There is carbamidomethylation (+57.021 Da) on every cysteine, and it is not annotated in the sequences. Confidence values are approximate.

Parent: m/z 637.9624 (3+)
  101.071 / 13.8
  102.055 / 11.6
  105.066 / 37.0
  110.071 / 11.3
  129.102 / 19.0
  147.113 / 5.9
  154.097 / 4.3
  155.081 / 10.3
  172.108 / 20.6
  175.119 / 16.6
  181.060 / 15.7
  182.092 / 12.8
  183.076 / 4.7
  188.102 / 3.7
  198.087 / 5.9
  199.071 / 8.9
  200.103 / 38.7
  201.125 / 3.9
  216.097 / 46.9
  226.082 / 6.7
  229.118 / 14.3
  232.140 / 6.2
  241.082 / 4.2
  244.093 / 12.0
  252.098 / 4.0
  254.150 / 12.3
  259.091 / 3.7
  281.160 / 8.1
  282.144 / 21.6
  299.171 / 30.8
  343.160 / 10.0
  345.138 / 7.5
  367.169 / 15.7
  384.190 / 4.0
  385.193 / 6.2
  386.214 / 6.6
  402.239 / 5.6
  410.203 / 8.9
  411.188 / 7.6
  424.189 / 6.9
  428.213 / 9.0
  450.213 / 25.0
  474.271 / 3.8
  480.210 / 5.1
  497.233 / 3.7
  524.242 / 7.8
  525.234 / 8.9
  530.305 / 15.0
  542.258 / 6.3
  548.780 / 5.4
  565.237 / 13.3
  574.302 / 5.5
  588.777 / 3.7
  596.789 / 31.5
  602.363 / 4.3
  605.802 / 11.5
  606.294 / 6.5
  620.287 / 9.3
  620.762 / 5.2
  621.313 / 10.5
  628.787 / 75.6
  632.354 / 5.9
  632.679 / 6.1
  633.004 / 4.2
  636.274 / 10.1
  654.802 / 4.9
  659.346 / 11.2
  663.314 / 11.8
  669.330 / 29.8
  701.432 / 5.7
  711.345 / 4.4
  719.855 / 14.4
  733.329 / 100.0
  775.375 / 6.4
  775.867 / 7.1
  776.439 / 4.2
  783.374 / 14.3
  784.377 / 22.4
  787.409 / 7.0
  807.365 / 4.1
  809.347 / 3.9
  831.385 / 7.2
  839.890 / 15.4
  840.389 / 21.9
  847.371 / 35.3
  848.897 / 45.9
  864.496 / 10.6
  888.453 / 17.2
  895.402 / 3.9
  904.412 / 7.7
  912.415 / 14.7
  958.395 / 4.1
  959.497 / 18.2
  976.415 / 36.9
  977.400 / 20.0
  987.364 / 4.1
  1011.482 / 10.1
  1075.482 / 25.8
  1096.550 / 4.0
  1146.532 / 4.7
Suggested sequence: SQEEIDNHATQEGAGIGR
How sure: secure, 99%
Modifications: none; Theoretical neutral mass: 1910.8718 Da; Precursor mass error: -3.4 ppm; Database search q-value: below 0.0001; Measured neutral mass: 1910.865 Da; Order not shown by the fragments: S1-Q2, G13-I16
Assignments: immonium Q at 101.071 | immonium E at 102.055 | immonium H at 110.071 | y(1) at 175.119 | a(2) at 188.102 | b(2)-H2O at 198.087 | b(2)-NH3 at 199.071 | b(2) at 216.097 | y(2) at 232.140 | int IDN at 343.160 | b(3) at 345.138 | y(6) at 530.305 | y(11)++ at 548.780 | y(12)-H2O++ at 596.789 | y(12)++ at 605.802 | y(13)-NH3++ at 654.802 | y(7) at 659.346 | y(13)++ at 663.314 | y(14)-NH3++ at 711.345 | y(14)++ at 719.855 | y(15)-H2O++ at 775.375 | y(15)-NH3++ at 775.867 | y(15)++ at 784.377 | y(8) at 787.409 | y(16)-H2O++ at 839.890 | y(16)-NH3++ at 840.389 | y(16)++ at 848.897 | y(9) at 888.453 | y(17)-NH3++ at 904.412 | y(10) at 959.497 | y(11) at 1096.550
Probably mixed in: QAVENPADGAM[Oxidation]R, charge 2, m/z 637.79; its peaks: b(2) at 200.103 | b(3) at 299.171 | b(4) at 428.213 | y(4) at 450.213 | b(5) at 542.258 | y(5) at 565.237 | y(6) at 636.274 | y(7) at 733.329 | y(8) at 847.371 | y(9) at 976.415 | y(10) at 1075.482

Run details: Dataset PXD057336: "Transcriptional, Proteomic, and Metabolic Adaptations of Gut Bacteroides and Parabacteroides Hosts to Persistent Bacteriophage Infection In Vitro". The digestion used trypsin. The fragmentation method was HCD, and the measurements were made on Orbitrap Exploris 480.